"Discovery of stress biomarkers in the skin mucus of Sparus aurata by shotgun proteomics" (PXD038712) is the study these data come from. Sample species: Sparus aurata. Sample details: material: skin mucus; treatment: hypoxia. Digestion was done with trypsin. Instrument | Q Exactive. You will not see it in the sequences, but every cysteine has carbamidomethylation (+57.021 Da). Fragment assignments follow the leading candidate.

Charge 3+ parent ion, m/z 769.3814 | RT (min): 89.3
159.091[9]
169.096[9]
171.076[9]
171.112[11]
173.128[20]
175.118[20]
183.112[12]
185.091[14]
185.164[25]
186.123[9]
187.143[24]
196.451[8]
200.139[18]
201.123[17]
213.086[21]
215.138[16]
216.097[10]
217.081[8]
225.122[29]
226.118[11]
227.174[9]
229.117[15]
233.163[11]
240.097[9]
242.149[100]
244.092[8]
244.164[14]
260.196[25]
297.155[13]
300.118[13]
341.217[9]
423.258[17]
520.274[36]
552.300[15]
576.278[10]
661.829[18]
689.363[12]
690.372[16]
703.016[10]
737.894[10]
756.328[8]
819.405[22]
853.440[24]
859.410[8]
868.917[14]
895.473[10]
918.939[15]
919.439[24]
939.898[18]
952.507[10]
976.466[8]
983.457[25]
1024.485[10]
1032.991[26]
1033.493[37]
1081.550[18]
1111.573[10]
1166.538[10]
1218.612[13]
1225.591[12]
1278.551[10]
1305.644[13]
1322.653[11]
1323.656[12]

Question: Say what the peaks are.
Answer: 260.196 -> y2+, 423.258 -> y3+, 552.300 -> y4+, 895.473 -> y7+, 1081.550 -> y8+, 1218.612 -> y9+, 1305.644 -> y10+, 918.939 -> y15++, 983.457 -> y16++, 1032.991 -> y17++, 242.149 -> b2+, 341.217 -> b3+, 859.410 -> y14-H2O++, 1024.485 -> y17-NH3++, 225.122 -> b2-NH3+, 868.917 -> b15-H2O++, 159.091 -> imm. W, 919.439 -> y15++ isotope, 1033.493 -> y17++ isotope

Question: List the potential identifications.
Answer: IQVETSNTQSHWETIEYIK [0.99]

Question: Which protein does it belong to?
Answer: NACHT domain-containing protein (A0A671VLE3), residues 658 to 676 (other genes whose proteins hold it: 2).

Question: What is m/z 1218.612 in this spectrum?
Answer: Peak m/z 1218.612 -> y9+: the last 9 residues (HWETIEYIK), charge 1+.